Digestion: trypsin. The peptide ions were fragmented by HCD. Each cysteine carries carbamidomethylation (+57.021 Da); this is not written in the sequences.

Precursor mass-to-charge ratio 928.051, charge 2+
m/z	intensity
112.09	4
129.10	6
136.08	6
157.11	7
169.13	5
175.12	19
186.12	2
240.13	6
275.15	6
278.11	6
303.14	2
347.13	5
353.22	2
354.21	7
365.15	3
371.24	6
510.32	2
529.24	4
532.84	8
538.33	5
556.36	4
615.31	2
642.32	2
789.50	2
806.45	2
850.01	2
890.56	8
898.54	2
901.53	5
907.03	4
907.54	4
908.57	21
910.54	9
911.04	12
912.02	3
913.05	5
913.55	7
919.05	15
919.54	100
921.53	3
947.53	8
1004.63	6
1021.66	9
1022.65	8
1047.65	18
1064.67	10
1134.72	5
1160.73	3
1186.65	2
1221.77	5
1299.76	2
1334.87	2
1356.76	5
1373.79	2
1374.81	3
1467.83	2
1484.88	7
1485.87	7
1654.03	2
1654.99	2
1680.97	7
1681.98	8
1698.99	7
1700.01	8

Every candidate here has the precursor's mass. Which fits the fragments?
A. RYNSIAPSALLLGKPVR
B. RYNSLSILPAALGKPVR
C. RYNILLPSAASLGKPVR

It is B, RYNSLSILPAALGKPVR.

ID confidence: 99%
Peak labels:
y1 +R: 175.12
y3 +PV: 371.24
y5 +GK: 556.36
y9: 908.57
y10 +L: 1021.66
y11 +I: 1134.72
y12 +S: 1221.77
y13 +L: 1334.87
y16 +YNS: 1698.99
y16++: 850.01
b8: 947.53
b11 +PAA: 1186.65
b12 +L: 1299.76
b13 +G: 1356.76
b14 +K: 1484.88
b16 +PV: 1680.97
y1-H2O: 157.11
y3-NH3: 354.21
y10-NH3: 1004.63
y16-NH3: 1681.98
b2-NH3: 303.14
b14-NH3: 1467.83
precursor-H2O++: 919.05
precursor-NH3++: 919.54
int GK: 186.12
int PAA: 240.13
int YN: 278.11
int YNS-H2O: 347.13
int LPAA: 353.22
int YNS: 365.15
int PAALGK: 538.33
immonium R-NH3: 112.09
immonium Y: 136.08